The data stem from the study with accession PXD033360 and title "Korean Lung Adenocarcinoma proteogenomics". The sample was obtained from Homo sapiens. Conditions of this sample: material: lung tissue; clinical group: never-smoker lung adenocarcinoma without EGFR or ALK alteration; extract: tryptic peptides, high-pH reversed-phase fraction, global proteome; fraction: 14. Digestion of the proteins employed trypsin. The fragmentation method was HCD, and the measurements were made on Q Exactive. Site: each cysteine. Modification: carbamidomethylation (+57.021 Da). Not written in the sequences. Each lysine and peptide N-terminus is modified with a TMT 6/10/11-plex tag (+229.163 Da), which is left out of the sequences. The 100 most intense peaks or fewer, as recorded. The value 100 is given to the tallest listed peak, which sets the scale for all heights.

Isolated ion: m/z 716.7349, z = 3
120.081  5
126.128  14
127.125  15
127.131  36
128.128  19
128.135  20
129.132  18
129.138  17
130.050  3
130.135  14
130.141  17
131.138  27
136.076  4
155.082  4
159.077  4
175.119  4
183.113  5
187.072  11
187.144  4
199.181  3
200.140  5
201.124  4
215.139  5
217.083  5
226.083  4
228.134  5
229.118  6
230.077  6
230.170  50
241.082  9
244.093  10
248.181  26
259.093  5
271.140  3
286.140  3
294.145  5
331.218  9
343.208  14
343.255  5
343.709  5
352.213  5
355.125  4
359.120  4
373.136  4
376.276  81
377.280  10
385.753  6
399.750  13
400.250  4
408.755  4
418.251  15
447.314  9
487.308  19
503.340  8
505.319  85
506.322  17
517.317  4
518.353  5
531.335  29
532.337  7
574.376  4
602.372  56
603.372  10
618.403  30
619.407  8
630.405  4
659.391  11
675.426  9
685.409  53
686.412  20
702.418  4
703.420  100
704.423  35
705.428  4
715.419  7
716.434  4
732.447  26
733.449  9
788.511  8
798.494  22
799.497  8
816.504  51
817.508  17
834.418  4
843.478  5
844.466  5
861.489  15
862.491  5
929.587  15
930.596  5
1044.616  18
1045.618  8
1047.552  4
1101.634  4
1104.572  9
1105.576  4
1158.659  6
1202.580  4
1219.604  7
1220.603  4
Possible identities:
1) TSLATILDGGEENLEK - 99%
PTMs: only the fixed ones; Matched intensity: 88%; Backbone bonds with an ion: 15 of 15; From protein: Negative elongation factor C/D (NELFCD, Q8IXH7); Species: Homo sapiens; Observed mass: 2147.183 Da
Matched peaks: 126.13 reporter ion, 127.13 reporter ion, 127.13 reporter ion, 128.13 reporter ion, 128.14 reporter ion, 129.13 reporter ion, 129.14 reporter ion, 130.14 reporter ion, 130.14 reporter ion, 131.14 reporter ion, 159.08 int GE-CO, 183.11 int SL-H2O, 187.07 int GE, 187.14 int TI-CO, 200.14 int NL-CO, 201.12 int SL, 215.14 int TI, 226.08 int EN-H2O, 228.13 int NL, 229.12 int LD, 230.08 int DGG, 230.17 cleaved tag, 241.08 int EE-H2O, 244.09 int EN, 259.09 int EE, 286.14 int LDG, 331.22 b1, 355.13 int EEN-H2O, 359.12 int DGGE, 373.14 int EEN, 376.28 y1, 377.28 y1 isotope, 418.25 b2, 487.31 y2-H2O, 503.34 a3, 505.32 y2, 506.32 y2 isotope, 531.34 b3, 532.34 b3 isotope, 574.38 a4, 602.37 b4, 603.37 b4 isotope, 618.40 y3, 619.41 y3 isotope, 675.43 a5, 685.41 b5-H2O, 686.41 b5-H2O isotope, 703.42 b5, 704.42 b5 isotope, 705.43 b5 2nd isotope, 732.45 y4, 733.45 y4 isotope, 788.51 a6, 798.49 b6-H2O, 799.50 b6-H2O isotope, 816.50 b6, 817.51 b6 isotope, 843.48 y5-H2O, 844.47 y5-NH3, 861.49 y5, 862.49 y5 isotope, 929.59 b7, 930.60 b7 isotope, 1044.62 b8, 1045.62 b8 isotope, 1047.55 y7, 1101.63 b9, 1104.57 y8, 1105.58 y8 isotope, 1158.66 b10, 1202.58 y9-NH3, 1219.60 y9, 1220.60 y9 isotope